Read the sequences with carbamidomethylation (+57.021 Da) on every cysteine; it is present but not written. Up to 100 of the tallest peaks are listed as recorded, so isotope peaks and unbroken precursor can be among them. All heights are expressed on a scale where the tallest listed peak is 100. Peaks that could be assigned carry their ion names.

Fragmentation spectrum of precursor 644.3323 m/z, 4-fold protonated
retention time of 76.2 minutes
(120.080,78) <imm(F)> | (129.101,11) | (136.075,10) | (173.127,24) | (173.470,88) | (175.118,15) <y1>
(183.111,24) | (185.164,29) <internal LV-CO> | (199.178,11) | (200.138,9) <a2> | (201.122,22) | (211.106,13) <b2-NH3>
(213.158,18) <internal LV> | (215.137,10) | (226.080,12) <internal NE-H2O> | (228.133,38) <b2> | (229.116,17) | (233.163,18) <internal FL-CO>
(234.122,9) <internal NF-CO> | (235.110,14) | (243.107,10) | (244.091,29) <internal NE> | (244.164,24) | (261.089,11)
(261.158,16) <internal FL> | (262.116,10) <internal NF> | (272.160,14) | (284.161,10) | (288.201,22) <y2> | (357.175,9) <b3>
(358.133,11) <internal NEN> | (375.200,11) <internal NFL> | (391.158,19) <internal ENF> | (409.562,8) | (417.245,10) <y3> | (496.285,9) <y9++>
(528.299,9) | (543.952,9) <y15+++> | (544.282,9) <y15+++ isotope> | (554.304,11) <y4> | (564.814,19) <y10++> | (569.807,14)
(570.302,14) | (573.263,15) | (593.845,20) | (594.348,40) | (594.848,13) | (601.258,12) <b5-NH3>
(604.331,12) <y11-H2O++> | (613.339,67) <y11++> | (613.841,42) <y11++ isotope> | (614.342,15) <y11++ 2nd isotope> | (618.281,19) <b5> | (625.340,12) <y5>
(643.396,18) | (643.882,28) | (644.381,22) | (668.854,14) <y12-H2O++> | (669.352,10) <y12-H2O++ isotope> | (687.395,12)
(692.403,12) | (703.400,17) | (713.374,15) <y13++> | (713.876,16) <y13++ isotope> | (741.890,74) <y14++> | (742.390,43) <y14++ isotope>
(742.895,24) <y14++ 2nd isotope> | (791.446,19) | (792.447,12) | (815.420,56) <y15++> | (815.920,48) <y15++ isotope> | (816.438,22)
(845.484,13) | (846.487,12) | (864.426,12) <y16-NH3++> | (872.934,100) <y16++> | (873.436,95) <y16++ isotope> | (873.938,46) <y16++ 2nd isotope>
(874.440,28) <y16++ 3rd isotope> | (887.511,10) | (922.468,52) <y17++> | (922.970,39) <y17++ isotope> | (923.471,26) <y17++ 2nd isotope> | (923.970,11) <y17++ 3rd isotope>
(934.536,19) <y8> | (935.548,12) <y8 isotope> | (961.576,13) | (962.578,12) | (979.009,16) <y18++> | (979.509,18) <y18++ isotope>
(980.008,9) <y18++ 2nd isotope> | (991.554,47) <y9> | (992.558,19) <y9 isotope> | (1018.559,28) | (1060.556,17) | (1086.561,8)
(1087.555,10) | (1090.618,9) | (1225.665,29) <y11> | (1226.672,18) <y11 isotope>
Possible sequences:
#1 LNENFLVDFGAEPHGPVLAHEIR 99%
Share of listed intensity explained: 68%
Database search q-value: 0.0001
Protein: Methanethiol oxidase (H4Q32_017369, A0ABQ8LWP1)
Neutral mass: 2573.300 Da

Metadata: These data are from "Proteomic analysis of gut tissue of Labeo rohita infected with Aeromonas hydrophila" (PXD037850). Material from Labeo rohita was analysed. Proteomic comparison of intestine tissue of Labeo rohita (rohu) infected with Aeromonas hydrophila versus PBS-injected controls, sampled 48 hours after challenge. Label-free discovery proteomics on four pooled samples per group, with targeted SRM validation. Sample conditions: material: intestine tissue; treatment: vehicle (PBS injection); time: 48 hours post infection. The enzyme used for digestion was trypsin. These are HCD spectra acquired on Orbitrap Fusion.